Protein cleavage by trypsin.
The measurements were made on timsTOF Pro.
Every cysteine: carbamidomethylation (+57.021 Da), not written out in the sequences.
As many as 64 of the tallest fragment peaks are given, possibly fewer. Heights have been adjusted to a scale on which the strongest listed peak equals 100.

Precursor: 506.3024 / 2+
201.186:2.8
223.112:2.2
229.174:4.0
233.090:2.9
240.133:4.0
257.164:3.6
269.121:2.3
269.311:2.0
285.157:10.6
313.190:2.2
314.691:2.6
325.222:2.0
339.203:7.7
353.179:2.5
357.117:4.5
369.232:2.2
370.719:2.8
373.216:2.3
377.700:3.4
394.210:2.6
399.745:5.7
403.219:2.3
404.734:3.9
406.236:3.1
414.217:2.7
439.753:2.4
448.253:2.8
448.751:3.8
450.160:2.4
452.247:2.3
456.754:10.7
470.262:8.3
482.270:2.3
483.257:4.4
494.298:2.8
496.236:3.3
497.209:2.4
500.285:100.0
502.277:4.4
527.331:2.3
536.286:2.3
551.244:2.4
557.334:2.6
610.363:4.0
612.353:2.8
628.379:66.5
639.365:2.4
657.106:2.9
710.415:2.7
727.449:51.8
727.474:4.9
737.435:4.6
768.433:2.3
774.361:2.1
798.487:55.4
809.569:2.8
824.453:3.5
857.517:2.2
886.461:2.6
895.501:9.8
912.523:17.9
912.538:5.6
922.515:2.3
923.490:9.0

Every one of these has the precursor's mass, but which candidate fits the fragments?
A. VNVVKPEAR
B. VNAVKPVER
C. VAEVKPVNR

Option: B; peptide: VNAVKPVER. Matched b and y ion counts: 4 for A, 8 for B and 1 for C.

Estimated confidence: very high, 99%
Peak assignments: 500.285 is y4 | 628.379 is y5 | 798.487 is y7 | 727.449 is y6 | 912.523 is y8 | 285.157 is b3 | 895.501 is y8-NH3 | 399.745 is y7++ | 483.257 is y4-NH3 | 610.363 is y5-H2O | 257.164 is a3 | 448.253 is y8-NH3++ | 710.415 is y6-NH3 | 314.691 is y5++ | 482.270 is y4-H2O | 325.222 is int(VKP)